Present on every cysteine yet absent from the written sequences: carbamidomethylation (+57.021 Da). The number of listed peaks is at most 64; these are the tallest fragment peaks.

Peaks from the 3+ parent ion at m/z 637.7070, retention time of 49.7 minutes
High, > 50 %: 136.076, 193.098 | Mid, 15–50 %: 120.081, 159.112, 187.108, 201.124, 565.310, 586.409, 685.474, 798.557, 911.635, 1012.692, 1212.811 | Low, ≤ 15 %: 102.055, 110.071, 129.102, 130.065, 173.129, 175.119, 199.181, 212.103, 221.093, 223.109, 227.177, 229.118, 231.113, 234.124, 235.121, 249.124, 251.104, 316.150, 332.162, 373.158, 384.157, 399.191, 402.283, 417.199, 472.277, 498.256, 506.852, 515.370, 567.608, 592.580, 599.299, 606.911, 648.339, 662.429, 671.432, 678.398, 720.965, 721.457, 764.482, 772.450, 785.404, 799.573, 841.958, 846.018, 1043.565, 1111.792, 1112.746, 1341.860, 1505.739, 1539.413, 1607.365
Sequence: GYYSVETVTLLVALKVR
Match probability: 99%
Other contenders: n/a
Monoisotopic mass: 1910.0877 Da | Explained intensity: 72% | Cleavages seen: 13 of 16 | Order taken from the database: G1-Y2, T7-V8, K15-V16
Annotation:
102.055 → imm E
136.076 → imm Y
159.112 → int SV-CO
173.129 → int TV-CO
175.119 → y1
187.108 → int SV
193.098 → a2
199.181 → int LL-CO
201.124 → int TV
221.093 → b2
223.109 → int YS-CO
227.177 → int LL
229.118 → int VE
251.104 → int YS
316.150 → int SVE
384.157 → b3
402.283 → y3
417.199 → int SVET
506.852 → y9^2
515.370 → y4
586.409 → y5
606.911 → y11^2
662.429 → y12-H2O^2
671.432 → y12^2
685.474 → y6
720.965 → y13^2
764.482 → y14^2
798.557 → y7
846.018 → y15^2
911.635 → y8
1012.692 → y9
1212.811 → y11
1341.860 → y12

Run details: In terms of species, the sample is from Homo sapiens. Peptides were generated by digestion with trypsin. Frag. method: HCD.